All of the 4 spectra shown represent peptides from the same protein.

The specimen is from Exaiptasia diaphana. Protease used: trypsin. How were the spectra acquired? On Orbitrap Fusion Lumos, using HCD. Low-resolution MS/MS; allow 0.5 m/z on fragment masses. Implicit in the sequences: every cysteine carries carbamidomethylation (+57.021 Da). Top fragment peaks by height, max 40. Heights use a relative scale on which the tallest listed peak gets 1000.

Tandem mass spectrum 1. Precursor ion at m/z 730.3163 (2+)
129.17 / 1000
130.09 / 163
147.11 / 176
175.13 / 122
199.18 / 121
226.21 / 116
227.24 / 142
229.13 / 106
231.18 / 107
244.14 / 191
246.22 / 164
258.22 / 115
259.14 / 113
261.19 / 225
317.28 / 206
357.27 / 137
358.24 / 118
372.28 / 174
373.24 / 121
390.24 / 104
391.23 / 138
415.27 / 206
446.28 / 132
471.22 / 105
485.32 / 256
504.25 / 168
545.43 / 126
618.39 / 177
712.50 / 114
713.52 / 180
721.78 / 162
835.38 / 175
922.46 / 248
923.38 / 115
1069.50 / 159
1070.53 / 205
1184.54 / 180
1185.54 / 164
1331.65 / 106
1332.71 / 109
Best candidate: KFDFSGCGGNENK - confident, 99%
Explained peaks: y1-H2O at 129.17 | y1 at 147.11 | y2-NH3 at 244.14 | b2-H2O at 258.22 | y2 at 261.19 | y3-H2O at 372.28 | y3 at 390.24 | b3 at 391.23 | y4 at 504.25 | y6 at 618.39 | y8 at 835.38 | y9 at 922.46 | y9 isotope at 923.38 | y10 at 1069.50 | b10 at 1070.53 | y11 at 1184.54 | y11 isotope at 1185.54 | y12 at 1331.65 | y12 isotope at 1332.71

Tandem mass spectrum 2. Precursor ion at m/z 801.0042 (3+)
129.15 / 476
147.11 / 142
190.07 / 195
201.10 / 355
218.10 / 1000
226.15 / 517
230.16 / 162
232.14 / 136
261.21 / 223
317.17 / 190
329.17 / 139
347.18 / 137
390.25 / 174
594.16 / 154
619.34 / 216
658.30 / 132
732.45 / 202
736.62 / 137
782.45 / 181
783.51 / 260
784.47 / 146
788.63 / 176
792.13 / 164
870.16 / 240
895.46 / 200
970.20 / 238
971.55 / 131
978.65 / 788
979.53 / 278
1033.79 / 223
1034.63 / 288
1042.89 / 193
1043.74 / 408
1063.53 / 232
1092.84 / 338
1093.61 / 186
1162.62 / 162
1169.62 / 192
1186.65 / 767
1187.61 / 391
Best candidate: GCVEGCYCTKPGHYLNDENK - confident, 99%
Explained peaks: y1-H2O at 129.15 | y1 at 147.11 | a2 at 190.07 | b2 at 218.10 | y2 at 261.21 | b3 at 317.17 | y3 at 390.25 | y10^2 at 594.16 | y5 at 619.34 | y11^2 at 658.30 | y6 at 732.45 | y13^2 at 788.63 | y14^2 at 870.16 | y7 at 895.46 | y16^2 at 978.65 | y17^2 at 1042.89 | y18^2 at 1092.84 | y10 at 1186.65 | y10 isotope at 1187.61

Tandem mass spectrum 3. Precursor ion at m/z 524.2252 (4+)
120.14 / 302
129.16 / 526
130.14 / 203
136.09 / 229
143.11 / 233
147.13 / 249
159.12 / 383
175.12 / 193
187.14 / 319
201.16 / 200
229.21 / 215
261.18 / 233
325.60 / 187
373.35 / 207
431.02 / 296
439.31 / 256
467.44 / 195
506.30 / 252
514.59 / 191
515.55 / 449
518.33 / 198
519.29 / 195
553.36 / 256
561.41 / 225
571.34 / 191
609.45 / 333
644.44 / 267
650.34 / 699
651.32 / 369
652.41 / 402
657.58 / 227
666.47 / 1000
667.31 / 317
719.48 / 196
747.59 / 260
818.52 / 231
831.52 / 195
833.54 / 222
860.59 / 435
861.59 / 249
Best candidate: KEDCSCWHNNIPYENK - confident, 99%
Explained peaks: y1-H2O at 129.16 | imm(Y) at 136.09 | y1 at 147.13 | imm(W) at 159.12 | b3^2 at 187.14 | y2 at 261.18 | y7^2 or y10^3 at 439.31 | y4 at 553.36 | b9^2 at 609.45 | y5 at 650.34 | y5 isotope at 651.32 | b10^2 at 666.47

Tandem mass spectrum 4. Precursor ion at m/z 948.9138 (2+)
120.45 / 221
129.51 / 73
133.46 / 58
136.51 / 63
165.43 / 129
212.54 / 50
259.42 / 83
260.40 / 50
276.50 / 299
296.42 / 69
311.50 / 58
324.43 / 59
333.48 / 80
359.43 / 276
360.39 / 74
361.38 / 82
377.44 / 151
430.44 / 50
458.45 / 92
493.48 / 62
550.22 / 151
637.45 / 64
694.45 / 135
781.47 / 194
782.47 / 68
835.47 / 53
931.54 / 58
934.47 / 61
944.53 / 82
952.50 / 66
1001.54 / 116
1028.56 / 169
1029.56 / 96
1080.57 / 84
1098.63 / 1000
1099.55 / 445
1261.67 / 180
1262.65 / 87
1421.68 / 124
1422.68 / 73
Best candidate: FQTVCYPGYSGSGCSVK - confident, 99%
Explained peaks: y3 at 333.48 | b3-H2O at 359.43 | b3 at 377.44 | b4-H2O at 458.45 | y4 at 493.48 | y5 or y11^2 at 550.22 | y6 at 637.45 | y7 at 694.45 | y8 or b6-H2O at 781.47 | y9 at 944.53 | y10 at 1001.54 | y11-H2O at 1080.57 | y11 at 1098.63 | y11 isotope at 1099.55 | y12 at 1261.67 | y12 isotope at 1262.65 | y13 at 1421.68 | y13 isotope at 1422.68

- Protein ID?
  Uncharacterized protein (A0A913YQI2).